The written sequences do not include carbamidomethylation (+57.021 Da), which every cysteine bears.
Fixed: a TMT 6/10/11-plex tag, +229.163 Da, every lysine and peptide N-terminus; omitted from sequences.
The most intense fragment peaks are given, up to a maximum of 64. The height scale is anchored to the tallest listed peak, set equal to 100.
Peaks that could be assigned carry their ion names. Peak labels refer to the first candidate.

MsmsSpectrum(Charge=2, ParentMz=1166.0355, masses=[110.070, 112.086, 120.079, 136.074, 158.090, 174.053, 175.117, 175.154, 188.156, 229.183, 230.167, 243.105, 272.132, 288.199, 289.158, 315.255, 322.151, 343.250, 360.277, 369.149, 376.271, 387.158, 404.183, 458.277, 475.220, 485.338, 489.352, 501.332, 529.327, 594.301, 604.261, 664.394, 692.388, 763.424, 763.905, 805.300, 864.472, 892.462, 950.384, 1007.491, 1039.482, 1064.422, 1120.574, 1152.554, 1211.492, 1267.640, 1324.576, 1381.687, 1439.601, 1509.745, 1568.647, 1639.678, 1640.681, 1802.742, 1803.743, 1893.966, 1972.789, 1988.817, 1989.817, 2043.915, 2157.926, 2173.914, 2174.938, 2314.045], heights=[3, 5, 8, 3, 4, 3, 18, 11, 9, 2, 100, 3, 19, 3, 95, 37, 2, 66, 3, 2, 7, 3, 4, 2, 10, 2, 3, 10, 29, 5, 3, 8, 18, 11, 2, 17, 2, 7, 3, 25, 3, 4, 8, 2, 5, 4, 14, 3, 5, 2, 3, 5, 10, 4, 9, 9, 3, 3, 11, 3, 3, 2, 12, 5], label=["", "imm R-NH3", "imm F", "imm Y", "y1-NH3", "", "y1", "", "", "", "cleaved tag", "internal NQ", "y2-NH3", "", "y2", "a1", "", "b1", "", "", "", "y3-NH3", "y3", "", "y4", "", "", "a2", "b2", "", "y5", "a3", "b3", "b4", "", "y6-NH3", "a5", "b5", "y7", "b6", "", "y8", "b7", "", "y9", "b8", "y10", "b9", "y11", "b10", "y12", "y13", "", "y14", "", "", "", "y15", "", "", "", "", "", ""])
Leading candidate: LWYAEDLFNQW[Dioxidation]EADNR, probability 90%
Modified residues: dioxidation on W11 | Calculated monoisotopic mass: 2330.0807 Da | Mass error: -10.4 ppm | Intensity explained: 81% | Precursor neutral mass: 2330.056 Da | Residues whose order the peaks leave open: none

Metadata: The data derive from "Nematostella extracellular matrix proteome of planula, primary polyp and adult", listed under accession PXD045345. Species: Nematostella vectensis. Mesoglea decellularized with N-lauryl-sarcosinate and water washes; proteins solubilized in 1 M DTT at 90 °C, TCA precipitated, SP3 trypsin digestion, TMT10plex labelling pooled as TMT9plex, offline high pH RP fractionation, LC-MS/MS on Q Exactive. Conditions of this sample: material: decellularized mesoglea (extracellular matrix). enzyme=trypsin. Mass spectrometer used: Q Exactive.